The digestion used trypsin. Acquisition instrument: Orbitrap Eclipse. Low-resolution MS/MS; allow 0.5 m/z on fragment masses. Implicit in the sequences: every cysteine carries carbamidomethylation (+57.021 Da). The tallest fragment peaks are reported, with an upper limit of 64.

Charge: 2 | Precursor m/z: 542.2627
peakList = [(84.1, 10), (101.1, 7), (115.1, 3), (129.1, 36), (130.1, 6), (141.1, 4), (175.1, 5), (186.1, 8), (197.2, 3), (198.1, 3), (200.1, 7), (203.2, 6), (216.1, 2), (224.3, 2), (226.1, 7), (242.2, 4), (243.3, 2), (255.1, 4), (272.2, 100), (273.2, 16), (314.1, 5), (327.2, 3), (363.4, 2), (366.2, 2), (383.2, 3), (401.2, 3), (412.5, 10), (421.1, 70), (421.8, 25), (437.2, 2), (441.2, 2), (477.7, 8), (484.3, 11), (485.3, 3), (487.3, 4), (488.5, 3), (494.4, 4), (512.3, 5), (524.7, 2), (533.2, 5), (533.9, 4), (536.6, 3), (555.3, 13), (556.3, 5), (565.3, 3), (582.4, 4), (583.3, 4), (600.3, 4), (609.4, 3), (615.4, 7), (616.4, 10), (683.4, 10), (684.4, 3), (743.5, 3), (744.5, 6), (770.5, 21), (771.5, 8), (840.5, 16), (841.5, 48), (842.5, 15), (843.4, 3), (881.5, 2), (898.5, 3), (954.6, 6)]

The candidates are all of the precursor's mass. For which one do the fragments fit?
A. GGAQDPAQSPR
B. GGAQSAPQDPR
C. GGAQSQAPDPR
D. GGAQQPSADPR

Best fit: C
Matched b and y fragment ions: 9 for A, 10 for B, 12 for C and 9 for D.

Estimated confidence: 99%
Marked peaks:
175.1  y(1)
272.2  y(2)
484.3  y(4)
555.3  y(5)
683.4  y(6)
770.5  y(7)
898.5  y(8)
115.1  b(2)
186.1  b(3)
314.1  b(4)
401.2  b(5)
600.3  b(7)
255.1  y(2)-NH3
383.2  b(5)-H2O
512.3  b(6)-NH3
582.4  b(7)-H2O
583.3  b(7)-NH3
556.3  y(5) isotope
684.4  y(6) isotope
771.5  y(7) isotope